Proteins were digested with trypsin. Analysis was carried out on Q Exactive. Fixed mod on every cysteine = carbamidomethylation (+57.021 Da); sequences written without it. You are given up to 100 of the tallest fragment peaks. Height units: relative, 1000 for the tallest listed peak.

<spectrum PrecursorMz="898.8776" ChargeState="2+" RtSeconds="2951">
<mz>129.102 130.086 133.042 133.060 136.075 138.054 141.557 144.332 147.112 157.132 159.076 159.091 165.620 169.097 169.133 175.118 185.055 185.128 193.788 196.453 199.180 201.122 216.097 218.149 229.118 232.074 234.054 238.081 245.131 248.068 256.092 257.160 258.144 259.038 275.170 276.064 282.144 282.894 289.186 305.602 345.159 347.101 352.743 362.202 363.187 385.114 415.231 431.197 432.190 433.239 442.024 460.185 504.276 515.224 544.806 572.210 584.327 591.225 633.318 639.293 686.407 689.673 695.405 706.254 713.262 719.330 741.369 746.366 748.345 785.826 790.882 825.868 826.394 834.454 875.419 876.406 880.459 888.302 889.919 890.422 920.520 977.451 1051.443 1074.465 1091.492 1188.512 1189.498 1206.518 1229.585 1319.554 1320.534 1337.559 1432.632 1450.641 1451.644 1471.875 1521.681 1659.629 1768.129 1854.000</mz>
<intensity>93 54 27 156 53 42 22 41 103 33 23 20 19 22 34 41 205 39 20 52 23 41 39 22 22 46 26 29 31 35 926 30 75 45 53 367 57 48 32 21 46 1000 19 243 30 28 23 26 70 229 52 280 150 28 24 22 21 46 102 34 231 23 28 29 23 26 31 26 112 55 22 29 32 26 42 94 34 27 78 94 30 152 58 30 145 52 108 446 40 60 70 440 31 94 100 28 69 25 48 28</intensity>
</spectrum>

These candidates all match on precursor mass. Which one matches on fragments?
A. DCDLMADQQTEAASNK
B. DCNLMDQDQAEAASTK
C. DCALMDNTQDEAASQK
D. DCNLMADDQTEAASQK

C fits best. A count of matched b and y ions gives 5 for A, 3 for B, 19 for C and 9 for D.

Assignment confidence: 99%
Fragment matches: 147.112 (y(1)); 275.170 (y(2)); 362.202 (y(3)); 433.239 (y(4)); 504.276 (y(5)); 633.318 (y(6)); 748.345 (y(7)); 876.406 (y(8)); 977.451 (y(9)); 1091.492 (y(10)); 1206.518 (y(11)); 1337.559 (y(12)); 1450.641 (y(13)); 1521.681 (y(14)); 276.064 (b(2)); 347.101 (b(3)); 460.185 (b(4)); 591.225 (b(5)); 706.254 (b(6)); 129.102 (y(1)-H2O); 130.086 (y(1)-NH3); 257.160 (y(2)-H2O); 258.144 (y(2)-NH3); 415.231 (y(4)-H2O); 1074.465 (y(10)-NH3); 1188.512 (y(11)-H2O); 1189.498 (y(11)-NH3); 1319.554 (y(12)-H2O); 1320.534 (y(12)-NH3); 1432.632 (y(13)-H2O); 248.068 (a(2)); 432.190 (a(4)); 157.132 (int AL-CO); 159.076 (int AS); 185.128 (int AL); 216.097 (int NT); 232.074 (int CA); 245.131 (int LM); 345.159 (int CAL); 431.197 (int ALMD); 133.042 (imm. C(cam)); 1451.644 (y(13) isotope)